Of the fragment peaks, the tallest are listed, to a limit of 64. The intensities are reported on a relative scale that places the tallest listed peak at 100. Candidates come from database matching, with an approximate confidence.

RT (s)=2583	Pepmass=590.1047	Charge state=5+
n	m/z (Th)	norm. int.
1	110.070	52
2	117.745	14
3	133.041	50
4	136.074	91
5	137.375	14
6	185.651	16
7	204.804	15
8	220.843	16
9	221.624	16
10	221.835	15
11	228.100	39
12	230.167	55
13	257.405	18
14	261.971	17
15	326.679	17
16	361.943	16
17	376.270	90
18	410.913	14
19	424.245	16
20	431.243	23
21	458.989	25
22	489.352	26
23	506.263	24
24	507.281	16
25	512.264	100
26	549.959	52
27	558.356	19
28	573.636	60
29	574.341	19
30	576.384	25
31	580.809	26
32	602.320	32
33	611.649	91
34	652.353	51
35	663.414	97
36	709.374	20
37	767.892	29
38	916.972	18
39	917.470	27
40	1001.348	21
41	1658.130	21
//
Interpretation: (+229.16)-GHIN(+0.98)GSHK(+229.16)EDLANC(+57.02)YQSSLK(+229.16) [98%]
Modified residues: a TMT 6/10/11-plex tag on the N-terminus, deamidation on N4, a TMT 6/10/11-plex tag on K8, carbamidomethylation on C14 and a TMT 6/10/11-plex tag on K20; Calculated monoisotopic mass: 2945.5274 Da; Explained intensity: 69%; Bonds covered: 11 of 19; Protein match: ADP-ribose glycohydrolase MACROD2 (Macrod2, Q3UYG8); Location: 151-170; Observed mass: 2945.487 Da
Fragment matches: 110.070 immonium H; 133.041 immonium C(cam); 136.074 immonium Y; 230.167 tag ion; 326.679 b4^2+; 376.270 y1; 424.245 b2; 489.352 y2; 512.264 b10^3+; 549.959 b11^3+; 573.636 b12^3+; 576.384 y3; 611.649 b13^3+; 652.353 b4; 663.414 y4; 709.374 b5; 767.892 b10^2+; 916.972 b13^2+; 917.470 b13^2+ 13C

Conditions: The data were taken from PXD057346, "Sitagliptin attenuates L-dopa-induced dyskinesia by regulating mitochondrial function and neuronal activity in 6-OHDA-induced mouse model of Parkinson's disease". This sample is of Mus musculus origin. Conditions of this sample: run type: fraction series; material: striatum; mixed conditions: vehicle + L-dopa and sitagliptin + L-dopa; fraction: fraction 09. Proteolysis was carried out with trypsin. Run on Orbitrap Exploris 240, fragmented with HCD.